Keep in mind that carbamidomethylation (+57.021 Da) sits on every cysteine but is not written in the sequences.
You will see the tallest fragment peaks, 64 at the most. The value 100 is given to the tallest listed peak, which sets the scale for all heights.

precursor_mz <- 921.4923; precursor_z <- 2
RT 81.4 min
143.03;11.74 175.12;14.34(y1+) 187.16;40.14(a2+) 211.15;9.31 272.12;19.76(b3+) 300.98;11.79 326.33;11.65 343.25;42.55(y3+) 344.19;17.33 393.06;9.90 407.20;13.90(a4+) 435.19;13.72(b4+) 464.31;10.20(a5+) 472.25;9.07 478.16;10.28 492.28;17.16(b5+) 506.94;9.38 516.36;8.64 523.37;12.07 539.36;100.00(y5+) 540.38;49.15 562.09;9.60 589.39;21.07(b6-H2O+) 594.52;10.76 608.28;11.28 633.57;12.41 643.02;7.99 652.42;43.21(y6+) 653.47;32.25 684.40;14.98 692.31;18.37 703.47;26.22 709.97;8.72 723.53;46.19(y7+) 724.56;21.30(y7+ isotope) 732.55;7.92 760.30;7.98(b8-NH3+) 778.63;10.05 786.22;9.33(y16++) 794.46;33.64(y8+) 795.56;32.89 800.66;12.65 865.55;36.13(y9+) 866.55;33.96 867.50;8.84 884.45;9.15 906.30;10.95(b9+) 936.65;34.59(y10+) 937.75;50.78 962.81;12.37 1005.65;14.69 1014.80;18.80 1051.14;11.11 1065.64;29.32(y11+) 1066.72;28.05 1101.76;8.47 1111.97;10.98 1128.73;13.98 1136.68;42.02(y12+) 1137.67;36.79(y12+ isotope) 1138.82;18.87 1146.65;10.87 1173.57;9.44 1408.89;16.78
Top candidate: TLGYGDVAEAAAALPVPAR, probability 99%
Formula: C82H132N22O26 | Precursor mass error: +0.9 ppm | Stretches of unproven order: T1-G3, D6-V7, P15-V16, P17-A18

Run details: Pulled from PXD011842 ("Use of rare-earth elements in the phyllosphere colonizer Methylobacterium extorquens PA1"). The biological source of the sample is Methylorubrum extorquens PA1. Conditions of this sample: strain: PA1; material: bacterial cells. The proteins were cleaved with trypsin. Instrument used: Orbitrap Fusion. Fragmentation used: HCD. Fragment m/z values are accurate only to about 0.5.